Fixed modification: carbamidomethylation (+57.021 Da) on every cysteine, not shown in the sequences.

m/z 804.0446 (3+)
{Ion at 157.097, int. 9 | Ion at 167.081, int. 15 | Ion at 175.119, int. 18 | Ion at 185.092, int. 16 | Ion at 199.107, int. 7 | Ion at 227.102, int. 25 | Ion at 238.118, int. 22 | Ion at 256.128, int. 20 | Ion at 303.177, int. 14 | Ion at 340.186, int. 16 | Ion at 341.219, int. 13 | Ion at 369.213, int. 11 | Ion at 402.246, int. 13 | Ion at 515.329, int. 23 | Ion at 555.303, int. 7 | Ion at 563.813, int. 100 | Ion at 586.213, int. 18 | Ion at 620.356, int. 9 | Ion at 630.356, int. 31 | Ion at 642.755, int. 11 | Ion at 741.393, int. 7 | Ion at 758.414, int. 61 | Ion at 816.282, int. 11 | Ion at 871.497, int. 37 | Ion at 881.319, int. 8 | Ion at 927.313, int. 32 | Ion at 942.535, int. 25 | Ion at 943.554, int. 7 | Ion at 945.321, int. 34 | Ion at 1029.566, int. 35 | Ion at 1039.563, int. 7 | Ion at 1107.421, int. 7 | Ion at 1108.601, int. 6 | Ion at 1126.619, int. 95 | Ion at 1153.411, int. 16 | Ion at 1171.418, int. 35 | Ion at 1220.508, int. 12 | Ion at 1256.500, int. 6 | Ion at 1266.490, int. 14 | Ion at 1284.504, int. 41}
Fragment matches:
ion	m/z
y1 +R	175.119
y2 +Q	303.177
y3 +V	402.246
y4 +L	515.329
y5 +D	630.356
y6 +Q	758.414
y7 +I	871.497
y8 +A	942.535
y9 +S	1029.566
y10 +P	1126.619
y10^2+	563.813
y11^2+ +L	620.356
b7	816.282
b8 +E	945.321
b10 +PE	1171.418
b10^2+	586.213
b11 +L	1284.504
b11^2+	642.755
y6-NH3	741.393
y10-H2O	1108.601
y10-NH3^2+	555.303
b8-CH4SO	881.319
b8-H2O	927.313
b10-CH4SO	1107.421
b10-H2O	1153.411
b11-CH4SO	1220.508
b11-H2O	1266.490
a11	1256.500
int. PS-CO	157.097
int. PS-H2O	167.081
int. PS	185.092
int. EP-CO	199.107
int. EP	227.102
int. PSA-H2O	238.118
int. PSA	256.128
int. PEL	340.186
int. LVQ	341.219
int. LPSA	369.213
Top candidate: EM(ox)DSAHEEPELPSAIQDLVQR [confident]
Modifications: oxidation on M2 | Monoisotopic mass: 2409.1118 Da | Error: +0.1 ppm | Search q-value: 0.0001 | Measured neutral mass: 2409.112 Da | Stretches of unproven order: E1-E7, P9-E10

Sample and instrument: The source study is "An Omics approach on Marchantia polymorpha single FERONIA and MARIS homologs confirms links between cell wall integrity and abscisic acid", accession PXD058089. Organism: Marchantia polymorpha. Recorded for this sample: run type: fraction series; material: thallus with rhizoids; pooled conditions: Tak-1, Tak-2, Mpfer-1, Mpmri-1; extract: strong cation exchange fractionation; fraction: SCX fraction 5. Digestion: trypsin. Instrument: Q Exactive Plus, HCD.